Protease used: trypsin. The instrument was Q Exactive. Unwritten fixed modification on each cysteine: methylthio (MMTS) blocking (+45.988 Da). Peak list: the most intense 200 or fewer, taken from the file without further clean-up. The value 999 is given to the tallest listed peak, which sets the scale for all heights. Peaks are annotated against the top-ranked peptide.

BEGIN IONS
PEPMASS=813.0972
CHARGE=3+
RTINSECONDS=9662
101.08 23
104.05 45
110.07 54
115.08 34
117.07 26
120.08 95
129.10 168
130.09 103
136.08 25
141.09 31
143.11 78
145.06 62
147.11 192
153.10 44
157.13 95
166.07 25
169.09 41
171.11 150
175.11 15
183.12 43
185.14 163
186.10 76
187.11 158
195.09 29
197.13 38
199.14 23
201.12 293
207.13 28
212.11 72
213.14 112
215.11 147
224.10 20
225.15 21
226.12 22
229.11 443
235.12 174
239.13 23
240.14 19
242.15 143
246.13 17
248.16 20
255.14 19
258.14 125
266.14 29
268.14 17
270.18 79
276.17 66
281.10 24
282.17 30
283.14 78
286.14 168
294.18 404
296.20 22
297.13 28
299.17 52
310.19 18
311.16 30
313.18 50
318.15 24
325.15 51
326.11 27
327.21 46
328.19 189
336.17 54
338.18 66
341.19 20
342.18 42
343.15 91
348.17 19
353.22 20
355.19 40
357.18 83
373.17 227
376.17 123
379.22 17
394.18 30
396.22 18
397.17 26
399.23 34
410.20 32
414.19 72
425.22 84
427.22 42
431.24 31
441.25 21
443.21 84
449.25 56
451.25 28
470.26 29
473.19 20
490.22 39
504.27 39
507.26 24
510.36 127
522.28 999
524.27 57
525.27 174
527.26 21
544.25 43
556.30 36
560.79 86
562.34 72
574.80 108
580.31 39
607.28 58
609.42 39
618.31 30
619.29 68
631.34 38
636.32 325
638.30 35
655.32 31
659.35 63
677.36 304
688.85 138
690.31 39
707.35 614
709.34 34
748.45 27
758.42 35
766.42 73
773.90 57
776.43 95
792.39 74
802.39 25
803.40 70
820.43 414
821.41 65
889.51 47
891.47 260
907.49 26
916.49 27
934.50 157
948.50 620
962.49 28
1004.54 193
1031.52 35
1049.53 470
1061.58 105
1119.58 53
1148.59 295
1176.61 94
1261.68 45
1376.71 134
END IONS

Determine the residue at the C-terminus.
Lysine [K].

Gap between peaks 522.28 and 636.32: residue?
gap=114.04; residue=asparagine (N); residue mass=114.04

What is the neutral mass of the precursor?
By the relation M = (m/z − 1.00728) × 3, M is 2436.270 Da.

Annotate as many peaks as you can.
y1	147.11
y2	294.18
y3	425.22
y4	522.28
y5	636.32
y6	707.35
y7	820.43
y8	891.47
y9	948.50
y10	1061.58
y11	1176.61
b2	145.06
b3	258.14
b4	373.17
b6	607.28
b8	821.41
b9	934.50
b10	1049.53
b10^2	525.27
b11	1148.59
b11^2	574.80
b12	1261.68
b12^2	631.34
b13	1376.71
b13^2	688.85
b15^2	773.90
y1-NH3	130.09
y2-H2O	276.17
y5-NH3	619.29
y17-NH3^2	907.49
b3-H2O	240.14
b7-H2O	690.31
b8-H2O	803.40
b9-H2O	916.49
b10-H2O	1031.52
internal-GL	171.11
internal-PH-CO	207.13
internal-PH	235.12
internal-LGA	242.15
internal-GLD	286.14
internal-IAN	299.17
internal-PHT-H2O	318.15
internal-LDV	328.19
internal-PHT	336.17
internal-NPM	343.15
internal-DLGA	357.18
internal-PMF	376.17
internal-DVLD	443.21
internal-PHTL	449.25
internal-NPMF	490.22
internal-PHTLL	562.34
internal-PHTLLD	677.36
imm(M)	104.05
imm(H)	110.07
imm(F)	120.08

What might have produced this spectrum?
SGLDPHTLLDVLDLGAIANPMFK
How sure: firm, 99%

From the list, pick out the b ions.
b2, b3, b4, b6, b8, b9, b10, b11, b12, b13 and b15.